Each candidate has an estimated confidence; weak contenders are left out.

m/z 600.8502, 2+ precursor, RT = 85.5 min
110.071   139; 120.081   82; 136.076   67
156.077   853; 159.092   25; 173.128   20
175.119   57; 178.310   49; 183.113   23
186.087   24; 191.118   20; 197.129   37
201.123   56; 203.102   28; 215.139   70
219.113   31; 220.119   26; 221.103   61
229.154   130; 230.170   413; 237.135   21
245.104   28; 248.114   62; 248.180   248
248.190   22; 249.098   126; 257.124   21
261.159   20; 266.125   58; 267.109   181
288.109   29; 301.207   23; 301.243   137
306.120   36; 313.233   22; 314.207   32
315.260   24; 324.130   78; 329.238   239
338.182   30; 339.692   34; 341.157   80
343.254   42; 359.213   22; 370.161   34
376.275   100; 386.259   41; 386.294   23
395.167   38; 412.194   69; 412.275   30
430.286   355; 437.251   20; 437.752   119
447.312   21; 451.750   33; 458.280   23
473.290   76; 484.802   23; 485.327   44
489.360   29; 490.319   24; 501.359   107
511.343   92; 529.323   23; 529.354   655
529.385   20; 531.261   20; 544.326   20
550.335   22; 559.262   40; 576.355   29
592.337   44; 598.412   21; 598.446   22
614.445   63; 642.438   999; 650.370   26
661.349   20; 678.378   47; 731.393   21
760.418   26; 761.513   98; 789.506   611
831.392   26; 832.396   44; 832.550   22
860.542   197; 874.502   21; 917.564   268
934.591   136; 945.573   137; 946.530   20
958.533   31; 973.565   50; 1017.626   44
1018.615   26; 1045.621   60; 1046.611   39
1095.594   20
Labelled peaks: y1+ +H (156.08), y3+ +GQ (341.16), y4+ +A (412.19), y5+ +F (559.26), b1+ +(tmt)-V (329.24), b2+ +T (430.29), b3+ +V (529.35), b4+ +L (642.44), b5+ +F (789.51), b6+ +A (860.54), b7+ +G (917.56), b8+ +Q (1045.62), y2-H2O+ (266.13), y2-NH3+ (267.11), y3-NH3+ (324.13), y4-NH3+ (395.17), b2-H2O+ (412.28), b3-H2O+ (511.34), a1+ (301.24), a3+ (501.36), a4+ (614.45), a5+ (761.51), a6+ (832.55), a8+ (1017.63), parent-NH3++ (592.34), int TV-CO (173.13), int TV-H2O (183.11), int GQ (186.09), int FA-CO (191.12), int TV (201.12), int FA (219.11), int AGQ (257.12), int LF (261.16), int TVL (314.21), H immonium (110.07), F immonium (120.08), intact tag (230.17)
Proposed peptide: (tmt)-VTVLFAGQH
Estimated confidence: 99%
Chemical formula: C53[13C]4H90N13[15N]O14
Precursor error: -0.6 ppm
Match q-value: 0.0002
Protein: Filamin-A (Flna, Q8BTM8)

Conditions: The sample derives from Mus musculus. Experimental condition: material: jejunal tissue. Digestion protease: trypsin. The peptide ions were fragmented by HCD; the mass spectrometer was Orbitrap Fusion Lumos.